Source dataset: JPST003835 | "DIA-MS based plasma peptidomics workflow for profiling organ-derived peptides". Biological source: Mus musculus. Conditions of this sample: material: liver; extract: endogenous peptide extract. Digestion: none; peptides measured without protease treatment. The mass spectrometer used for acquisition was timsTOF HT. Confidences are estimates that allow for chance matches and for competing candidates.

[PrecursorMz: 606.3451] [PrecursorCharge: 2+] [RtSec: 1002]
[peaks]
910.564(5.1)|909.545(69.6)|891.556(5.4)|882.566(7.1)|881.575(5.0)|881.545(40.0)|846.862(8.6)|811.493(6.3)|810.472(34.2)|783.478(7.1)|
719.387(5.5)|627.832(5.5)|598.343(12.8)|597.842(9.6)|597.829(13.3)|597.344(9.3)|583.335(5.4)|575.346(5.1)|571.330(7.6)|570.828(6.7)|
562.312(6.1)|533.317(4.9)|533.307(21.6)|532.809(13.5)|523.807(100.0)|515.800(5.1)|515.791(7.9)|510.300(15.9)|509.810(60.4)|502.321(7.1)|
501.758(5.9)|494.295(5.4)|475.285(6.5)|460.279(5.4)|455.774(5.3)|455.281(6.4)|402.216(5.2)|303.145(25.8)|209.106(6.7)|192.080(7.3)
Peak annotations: 303.145 -> y2, 402.216 -> y3, 719.387 -> y6, 570.828 -> y9(2+), 209.106 -> b2, 810.472 -> b7, 909.545 -> b8, 455.281 -> b8(2+), 523.807 -> b9(2+), 562.312 -> y9-17(2+), 475.285 -> b4-18, 533.307 -> b5-17, 597.344 -> p-18(2+), 597.829 -> p-17(2+), 571.330 -> y9(2+)+i, 597.842 -> p-18(2+)+i, 598.343 -> p-18(2+)+2i
Putative IDs:
#1 AHKRGLFVHF (99%)
Mods: none
Formula: C58H86N18O11
Calculated monoisotopic mass: 1210.6723 Da
Precursor error: +2.7 ppm
Bond coverage: 6 of 9
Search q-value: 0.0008
Species: Mus musculus
Precursor neutral mass: 1210.676 Da
Order not shown by the fragments: K3-R4, G5-F7